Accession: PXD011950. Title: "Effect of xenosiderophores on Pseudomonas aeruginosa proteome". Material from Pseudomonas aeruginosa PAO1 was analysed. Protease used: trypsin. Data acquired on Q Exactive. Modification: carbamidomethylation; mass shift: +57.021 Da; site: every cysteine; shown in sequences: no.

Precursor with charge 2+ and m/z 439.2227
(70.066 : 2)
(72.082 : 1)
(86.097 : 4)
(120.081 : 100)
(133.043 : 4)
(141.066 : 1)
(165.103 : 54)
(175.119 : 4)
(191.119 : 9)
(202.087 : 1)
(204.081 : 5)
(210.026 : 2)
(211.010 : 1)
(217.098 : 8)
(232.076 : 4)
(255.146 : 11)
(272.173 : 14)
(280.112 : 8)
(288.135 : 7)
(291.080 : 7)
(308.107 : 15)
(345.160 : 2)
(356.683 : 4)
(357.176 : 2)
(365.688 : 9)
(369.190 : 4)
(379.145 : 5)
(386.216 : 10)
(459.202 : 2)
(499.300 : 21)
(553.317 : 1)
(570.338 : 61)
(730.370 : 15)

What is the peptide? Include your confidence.
FCALNPR (confidence 0.99)

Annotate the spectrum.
{"70.066": "imm(P)", "86.097": "imm(L/I)", "120.081": "imm(F)", "133.043": "imm(C(cam))", "175.119": "y1+", "204.081": "CA-CO internal", "232.076": "CA internal", "255.146": "y2-NH3+", "272.173": "y2+", "280.112": "a2+", "308.107": "b2+", "345.160": "CAL internal", "357.176": "y6-NH3++", "365.688": "y6++", "369.190": "y3-NH3+", "379.145": "b3+", "386.216": "y3+", "459.202": "CALN internal", "499.300": "y4+", "570.338": "y5+", "730.370": "y6+"}

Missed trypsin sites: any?
Missed cleavages: none.